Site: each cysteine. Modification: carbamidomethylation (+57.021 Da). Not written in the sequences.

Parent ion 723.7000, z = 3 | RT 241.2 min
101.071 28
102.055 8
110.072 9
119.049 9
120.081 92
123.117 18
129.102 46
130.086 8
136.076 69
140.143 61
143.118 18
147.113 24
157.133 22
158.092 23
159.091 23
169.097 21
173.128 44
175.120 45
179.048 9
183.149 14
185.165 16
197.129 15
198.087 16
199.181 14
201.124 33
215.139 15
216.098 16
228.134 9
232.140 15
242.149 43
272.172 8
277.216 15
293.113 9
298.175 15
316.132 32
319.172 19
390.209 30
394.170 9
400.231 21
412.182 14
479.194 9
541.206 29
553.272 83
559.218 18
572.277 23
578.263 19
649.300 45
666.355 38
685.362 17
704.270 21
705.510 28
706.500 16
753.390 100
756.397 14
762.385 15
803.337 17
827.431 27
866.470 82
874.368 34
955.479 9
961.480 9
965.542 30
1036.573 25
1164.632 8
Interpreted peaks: 101.07 immonium Q | 136.08 immonium Y | 158.09 y1-NH3 | 169.10 PA internal | 173.13 LS-CO internal | 175.12 y1 | 198.09 ASG-H2O internal | 201.12 LS internal | 216.10 ASG internal | 232.14 y2 | 242.15 IQ internal | 319.17 y3 | 390.21 y4 | 541.21 b5-H2O | 553.27 y5 | 559.22 b5 | 666.36 y6 | 704.27 b6-H2O | 753.39 y7 | 803.34 b7-H2O | 866.47 y8 | 874.37 b8-H2O | 965.54 y9 | 1036.57 y10 | 1164.63 y11
Ranking:
1) (+43.01)-N(+0.98)TPAMYVAIQAVLSLYASGR (90%)
Modified residues: carbamylation on the N-terminus and deamidation on N1
Calculated mass: 2168.0936 Da
Error: -7.1 ppm
Precursor neutral mass: 2168.078 Da
Order not fixed by the main ion series: N1-M5, Y6-I9

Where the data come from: The specimen is from Homo sapiens. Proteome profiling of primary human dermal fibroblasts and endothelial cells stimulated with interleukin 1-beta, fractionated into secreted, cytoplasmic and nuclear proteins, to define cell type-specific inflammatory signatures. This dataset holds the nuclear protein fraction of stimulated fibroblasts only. The sample: material: fibroblast cells; treatment: interleukin 1-beta; extract: nuclear protein fraction; method: data-dependent LC-MS/MS, Q Exactive, label-free. MS/MS fragmentation: HCD.